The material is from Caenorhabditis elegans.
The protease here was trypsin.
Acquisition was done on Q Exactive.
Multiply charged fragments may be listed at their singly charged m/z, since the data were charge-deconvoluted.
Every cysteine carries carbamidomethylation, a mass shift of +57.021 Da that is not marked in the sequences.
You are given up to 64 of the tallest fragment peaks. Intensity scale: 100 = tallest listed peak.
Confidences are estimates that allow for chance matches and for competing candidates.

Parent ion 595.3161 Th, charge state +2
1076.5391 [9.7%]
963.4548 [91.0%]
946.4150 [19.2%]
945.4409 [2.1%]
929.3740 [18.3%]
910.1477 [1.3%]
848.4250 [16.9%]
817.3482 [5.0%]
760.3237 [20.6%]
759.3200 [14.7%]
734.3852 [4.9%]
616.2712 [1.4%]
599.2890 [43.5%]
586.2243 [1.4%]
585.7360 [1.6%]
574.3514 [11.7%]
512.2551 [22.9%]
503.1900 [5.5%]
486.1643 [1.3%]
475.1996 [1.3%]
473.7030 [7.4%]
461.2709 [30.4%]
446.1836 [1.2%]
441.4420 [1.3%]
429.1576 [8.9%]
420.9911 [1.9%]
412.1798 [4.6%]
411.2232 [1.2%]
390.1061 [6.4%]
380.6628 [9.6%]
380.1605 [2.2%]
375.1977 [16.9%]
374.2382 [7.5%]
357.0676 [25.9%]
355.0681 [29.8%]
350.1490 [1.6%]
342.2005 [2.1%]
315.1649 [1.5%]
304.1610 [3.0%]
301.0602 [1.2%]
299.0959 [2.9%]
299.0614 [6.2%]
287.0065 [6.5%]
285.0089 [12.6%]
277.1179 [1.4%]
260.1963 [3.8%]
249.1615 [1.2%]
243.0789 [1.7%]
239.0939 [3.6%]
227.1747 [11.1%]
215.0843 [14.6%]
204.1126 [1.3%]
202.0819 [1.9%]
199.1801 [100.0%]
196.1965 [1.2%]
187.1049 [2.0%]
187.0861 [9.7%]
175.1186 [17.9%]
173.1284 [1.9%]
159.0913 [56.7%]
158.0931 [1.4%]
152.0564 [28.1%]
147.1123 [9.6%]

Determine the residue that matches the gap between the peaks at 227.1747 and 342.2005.
The spacing comes out at 115.0258. That corresponds to aspartate (D), residue mass 115.0269.

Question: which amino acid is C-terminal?
Lysine, symbol K.

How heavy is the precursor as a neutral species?
First m/z − 1.00728, then × 2: 1188.618 Da.

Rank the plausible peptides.
LIDNCISNIK
Probability: 99%

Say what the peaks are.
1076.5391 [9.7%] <y9>
963.4548 [91.0%] <y8>
946.4150 [19.2%] <unknown>
945.4409 [2.1%] <y8-18>
929.3740 [18.3%] <unknown>
910.1477 [1.3%] <unknown>
848.4250 [16.9%] <y7>
817.3482 [5.0%] <unknown>
760.3237 [20.6%] <unknown>
759.3200 [14.7%] <unknown>
734.3852 [4.9%] <y6>
616.2712 [1.4%] <b5>
599.2890 [43.5%] <unknown>
586.2243 [1.4%] <unknown>
585.7360 [1.6%] <unknown>
574.3514 [11.7%] <y5>
512.2551 [22.9%] <unknown>
503.1900 [5.5%] <internal-IDNC>
486.1643 [1.3%] <unknown>
475.1996 [1.3%] <unknown>
473.7030 [7.4%] <unknown>
461.2709 [30.4%] <y4>
446.1836 [1.2%] <unknown>
441.4420 [1.3%] <unknown>
429.1576 [8.9%] <unknown>
420.9911 [1.9%] <unknown>
412.1798 [4.6%] <unknown>
411.2232 [1.2%] <unknown>
390.1061 [6.4%] <internal-DNC>
380.6628 [9.6%] <unknown>
380.1605 [2.2%] <unknown>
375.1977 [16.9%] <unknown>
374.2382 [7.5%] <y3>
357.0676 [25.9%] <unknown>
355.0681 [29.8%] <unknown>
350.1490 [1.6%] <unknown>
342.2005 [2.1%] <b3>
315.1649 [1.5%] <internal-ISN>
304.1610 [3.0%] <unknown>
301.0602 [1.2%] <unknown>
299.0959 [2.9%] <unknown>
299.0614 [6.2%] <unknown>
287.0065 [6.5%] <unknown>
285.0089 [12.6%] <unknown>
277.1179 [1.4%] <unknown>
260.1963 [3.8%] <y2>
249.1615 [1.2%] <unknown>
243.0789 [1.7%] <unknown>
239.0939 [3.6%] <unknown>
227.1747 [11.1%] <b2>
215.0843 [14.6%] <unknown>
204.1126 [1.3%] <unknown>
202.0819 [1.9%] <internal-SN>
199.1801 [100.0%] <a2>
196.1965 [1.2%] <unknown>
187.1049 [2.0%] <unknown>
187.0861 [9.7%] <unknown>
175.1186 [17.9%] <unknown>
173.1284 [1.9%] <unknown>
159.0913 [56.7%] <unknown>
158.0931 [1.4%] <unknown>
152.0564 [28.1%] <unknown>
147.1123 [9.6%] <y1>